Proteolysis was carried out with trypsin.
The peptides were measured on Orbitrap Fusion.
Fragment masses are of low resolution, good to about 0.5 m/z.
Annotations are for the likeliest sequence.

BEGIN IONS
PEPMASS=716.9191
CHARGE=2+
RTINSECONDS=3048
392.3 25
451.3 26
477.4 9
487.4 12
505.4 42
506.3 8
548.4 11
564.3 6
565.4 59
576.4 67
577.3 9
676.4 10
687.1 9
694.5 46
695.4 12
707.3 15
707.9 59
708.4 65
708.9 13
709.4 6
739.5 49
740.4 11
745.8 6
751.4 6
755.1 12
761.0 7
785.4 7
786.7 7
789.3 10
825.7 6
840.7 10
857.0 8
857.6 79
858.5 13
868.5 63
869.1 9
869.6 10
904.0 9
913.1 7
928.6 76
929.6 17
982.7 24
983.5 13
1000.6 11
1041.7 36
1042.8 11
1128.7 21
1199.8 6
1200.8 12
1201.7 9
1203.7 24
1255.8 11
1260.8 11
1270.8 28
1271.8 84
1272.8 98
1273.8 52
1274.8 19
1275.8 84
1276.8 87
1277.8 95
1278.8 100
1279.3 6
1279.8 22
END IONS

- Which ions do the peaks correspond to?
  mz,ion
451.3,y(1)
565.4,y(2)
694.5,y(3)
857.6,y(4)
928.6,y(5)
1041.7,y(6)
392.3,b(1)
505.4,b(2)
576.4,b(3)
739.5,b(4)
868.5,b(5)
982.7,b(6)
676.4,y(3)-H2O
487.4,b(2)-H2O
477.4,a(2)
548.4,a(3) or y(2)-NH3
707.9,precursor-H2O^2
506.3,b(2) isotope
577.3,b(3) isotope
695.4,y(3) isotope
740.4,b(4) isotope
858.5,y(4) isotope
929.6,y(5) isotope
983.5,b(6) isotope
1042.8,y(6) isotope

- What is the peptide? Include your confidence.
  {"(tmtpro)-SIAYENK(tmtpro)": "99%"}

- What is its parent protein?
  Galectin-3-binding protein (LGALS3BP, A0A5F8ARF6), residues 541 to 547; it is shared, with other genes numbering 1.